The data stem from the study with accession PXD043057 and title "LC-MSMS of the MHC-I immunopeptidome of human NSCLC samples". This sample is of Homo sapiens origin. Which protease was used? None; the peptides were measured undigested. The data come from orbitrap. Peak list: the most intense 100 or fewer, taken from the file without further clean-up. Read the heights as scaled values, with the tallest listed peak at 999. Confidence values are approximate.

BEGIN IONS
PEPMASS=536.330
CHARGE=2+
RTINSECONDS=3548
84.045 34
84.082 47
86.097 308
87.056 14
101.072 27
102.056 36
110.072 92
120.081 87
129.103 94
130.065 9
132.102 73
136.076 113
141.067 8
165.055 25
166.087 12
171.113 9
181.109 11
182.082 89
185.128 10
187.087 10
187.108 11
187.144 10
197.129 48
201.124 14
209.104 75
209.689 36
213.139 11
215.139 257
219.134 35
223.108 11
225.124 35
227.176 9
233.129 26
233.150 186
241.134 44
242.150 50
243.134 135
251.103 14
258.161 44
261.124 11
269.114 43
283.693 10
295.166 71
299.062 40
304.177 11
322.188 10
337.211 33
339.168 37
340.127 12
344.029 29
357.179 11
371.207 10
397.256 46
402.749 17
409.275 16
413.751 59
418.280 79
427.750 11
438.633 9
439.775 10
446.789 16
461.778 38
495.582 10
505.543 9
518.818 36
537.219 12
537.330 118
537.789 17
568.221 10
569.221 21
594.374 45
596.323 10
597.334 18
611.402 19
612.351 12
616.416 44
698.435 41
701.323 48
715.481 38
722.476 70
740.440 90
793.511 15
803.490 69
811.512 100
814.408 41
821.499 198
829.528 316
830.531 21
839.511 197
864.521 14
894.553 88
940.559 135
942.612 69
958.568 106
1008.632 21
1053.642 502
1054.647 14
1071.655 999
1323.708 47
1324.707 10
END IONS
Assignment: ELNVRKVTL [0.99]
PTMs: none; Molecular formula: C47H86N14O14; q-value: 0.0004; Source protein: Isoleucine--tRNA ligase, cytoplasmic (IARS1, P41252); Position in protein: 873-881; Protein's organism: Homo sapiens
Labelled peaks: 132.102 = y1, 233.150 = y2, 616.416 = y5, 715.481 = y6, 829.528 = y7, 942.612 = y8, 243.134 = b2, 357.179 = b3, 612.351 = b5, 740.440 = b6, 839.511 = b7, 940.559 = b8, 811.512 = y7-H2O, 225.124 = b2-H2O, 339.168 = b3-H2O, 821.499 = b7-H2O, 461.778 = b8-H2O^2, 102.056 = a1, 215.139 = a2, 1071.655 = p, 84.045 = immonium E-H2O, 84.082 = immonium K-NH3, 86.097 = immonium L/I, 87.056 = immonium N, 830.531 = y7 isotope